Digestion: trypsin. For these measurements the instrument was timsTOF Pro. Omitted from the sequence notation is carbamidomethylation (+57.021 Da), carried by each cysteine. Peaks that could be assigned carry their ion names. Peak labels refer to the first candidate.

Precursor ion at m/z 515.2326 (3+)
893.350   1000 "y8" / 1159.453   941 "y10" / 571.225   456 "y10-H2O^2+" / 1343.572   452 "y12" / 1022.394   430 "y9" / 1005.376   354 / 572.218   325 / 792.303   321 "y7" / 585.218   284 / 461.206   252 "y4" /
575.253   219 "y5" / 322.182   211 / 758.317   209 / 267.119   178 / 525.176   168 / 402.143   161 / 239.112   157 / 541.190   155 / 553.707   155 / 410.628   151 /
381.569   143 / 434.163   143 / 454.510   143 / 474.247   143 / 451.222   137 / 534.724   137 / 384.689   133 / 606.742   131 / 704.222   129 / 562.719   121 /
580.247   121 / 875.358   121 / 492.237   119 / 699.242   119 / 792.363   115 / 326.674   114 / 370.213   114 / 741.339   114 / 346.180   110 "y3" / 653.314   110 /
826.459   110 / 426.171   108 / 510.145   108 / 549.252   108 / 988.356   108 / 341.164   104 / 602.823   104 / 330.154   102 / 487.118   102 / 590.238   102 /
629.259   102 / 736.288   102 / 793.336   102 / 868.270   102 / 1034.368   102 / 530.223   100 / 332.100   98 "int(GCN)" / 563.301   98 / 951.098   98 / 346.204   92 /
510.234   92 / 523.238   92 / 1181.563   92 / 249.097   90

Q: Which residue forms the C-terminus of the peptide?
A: R (arginine).

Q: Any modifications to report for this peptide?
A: Nope.

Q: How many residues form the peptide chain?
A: It contains 14 residues.

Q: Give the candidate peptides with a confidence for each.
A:
1. SLAIHETGCNDNGR 99%